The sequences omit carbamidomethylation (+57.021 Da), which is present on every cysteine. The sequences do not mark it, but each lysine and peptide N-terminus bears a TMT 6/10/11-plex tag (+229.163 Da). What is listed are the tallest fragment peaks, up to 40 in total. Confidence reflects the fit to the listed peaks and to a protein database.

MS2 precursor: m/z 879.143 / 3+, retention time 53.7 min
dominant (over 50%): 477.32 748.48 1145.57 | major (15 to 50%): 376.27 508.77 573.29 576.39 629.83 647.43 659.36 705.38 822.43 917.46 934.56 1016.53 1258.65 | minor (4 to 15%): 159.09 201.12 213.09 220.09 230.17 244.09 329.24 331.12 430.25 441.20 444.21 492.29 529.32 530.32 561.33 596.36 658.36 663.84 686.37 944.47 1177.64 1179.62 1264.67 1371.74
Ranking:
  VTMGSPDVEILSDQWTAVTK (confidence 0.99)
PTMs: only the fixed ones | Formula: C111[13C]8H193N25[15N]2O37S | Theoretical neutral mass: 2634.3980 Da | Intensity explained: 73% | Backbone bonds with an ion: 15 of 19 | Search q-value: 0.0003 | Termini: one end was not made by the enzyme | Stretches of unproven order: T2-M3, G4-S5, P6-D7, D13-Q14
What each peak is: 376.27 y1; 477.32 y2; 576.39 y3; 647.43 y4; 748.48 y5; 934.56 y6; 1177.64 y8; 1264.67 y9; 329.24 b1; 561.33 b3; 705.38 b5; 917.46 b7; 1016.53 b8; 1145.57 b9; 1258.65 b10; 1371.74 b11; 201.12 internal-LS; 213.09 internal-PD; 244.09 internal-DQ; 331.12 internal-SDQ; 441.20 internal-PDVE; 444.21 internal-LSDQ; 159.09 imm. W; 230.17 cleaved tag

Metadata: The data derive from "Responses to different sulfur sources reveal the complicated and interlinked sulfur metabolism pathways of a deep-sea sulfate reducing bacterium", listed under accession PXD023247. The sample was sourced from Oceanidesulfovibrio marinus. Sample details: run type: fraction series; strain: CS1; material: cells. Cleavage enzyme: trypsin. Fragment spectra were generated by HCD and measured on Q Exactive Plus.